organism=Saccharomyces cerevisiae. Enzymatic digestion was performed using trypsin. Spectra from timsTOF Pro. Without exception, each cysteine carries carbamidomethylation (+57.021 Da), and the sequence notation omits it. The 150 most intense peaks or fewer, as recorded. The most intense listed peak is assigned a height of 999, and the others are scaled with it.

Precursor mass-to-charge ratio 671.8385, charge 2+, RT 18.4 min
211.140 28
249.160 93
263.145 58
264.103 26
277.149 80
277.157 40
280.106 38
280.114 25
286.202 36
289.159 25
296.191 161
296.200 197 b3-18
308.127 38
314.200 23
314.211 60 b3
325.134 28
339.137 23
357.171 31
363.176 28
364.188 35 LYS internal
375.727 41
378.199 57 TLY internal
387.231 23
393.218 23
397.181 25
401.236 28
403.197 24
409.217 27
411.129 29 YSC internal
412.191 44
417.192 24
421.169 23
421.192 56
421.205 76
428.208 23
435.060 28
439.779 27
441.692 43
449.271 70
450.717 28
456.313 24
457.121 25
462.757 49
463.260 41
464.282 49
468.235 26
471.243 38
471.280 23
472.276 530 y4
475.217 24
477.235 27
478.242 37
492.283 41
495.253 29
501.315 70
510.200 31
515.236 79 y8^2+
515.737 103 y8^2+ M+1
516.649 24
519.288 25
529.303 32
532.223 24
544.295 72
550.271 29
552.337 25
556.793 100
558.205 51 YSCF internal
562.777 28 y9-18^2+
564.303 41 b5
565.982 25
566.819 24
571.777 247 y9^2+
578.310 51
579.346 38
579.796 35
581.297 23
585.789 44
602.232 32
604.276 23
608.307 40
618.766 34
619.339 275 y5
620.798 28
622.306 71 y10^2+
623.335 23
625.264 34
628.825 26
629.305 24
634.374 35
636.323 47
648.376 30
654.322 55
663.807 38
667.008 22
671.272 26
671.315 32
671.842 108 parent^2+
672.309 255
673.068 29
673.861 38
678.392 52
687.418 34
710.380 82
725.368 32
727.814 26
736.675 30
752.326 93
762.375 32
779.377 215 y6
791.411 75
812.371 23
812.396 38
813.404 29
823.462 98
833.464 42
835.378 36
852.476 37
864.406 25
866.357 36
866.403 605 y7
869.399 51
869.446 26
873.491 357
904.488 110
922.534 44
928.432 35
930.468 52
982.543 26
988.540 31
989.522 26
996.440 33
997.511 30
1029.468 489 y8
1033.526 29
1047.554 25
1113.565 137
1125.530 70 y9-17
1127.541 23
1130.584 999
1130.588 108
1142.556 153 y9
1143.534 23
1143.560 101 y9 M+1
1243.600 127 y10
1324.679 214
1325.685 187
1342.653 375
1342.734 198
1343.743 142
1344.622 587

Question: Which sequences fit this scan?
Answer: VTLYSCFPIDK
Reliability: almost certain

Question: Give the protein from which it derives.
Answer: Nucleoporin NUP100/NSP100 (NUP100, Q02629), residues 900 to 910.